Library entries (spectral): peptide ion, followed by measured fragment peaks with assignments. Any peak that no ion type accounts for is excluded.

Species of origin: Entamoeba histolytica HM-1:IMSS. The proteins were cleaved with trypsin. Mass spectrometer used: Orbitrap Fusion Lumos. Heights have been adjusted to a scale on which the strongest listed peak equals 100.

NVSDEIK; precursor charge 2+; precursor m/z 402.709
	86.096|88 = L/I immonium
	87.055|16 = a(1)
	88.039|18 = D immonium
	102.055|9 = E immonium
	129.102|41 = y(1)-H2O
	130.086|20 = y(1)-NH3
	147.113|53 = y(1)
	186.124|100 = a(2)
	214.119|10 = b(2)
	242.187|3 = y(2)-H2O
	260.197|33 = y(2)
	332.108|32 = internal-SDE
	371.229|8 = y(3)-H2O
	389.240|8 = y(3)
	445.194|5 = internal-SDEI
	504.266|10 = y(4)
	591.297|72 = y(5)
	690.369|8 = y(6)
Estimated probability: 99%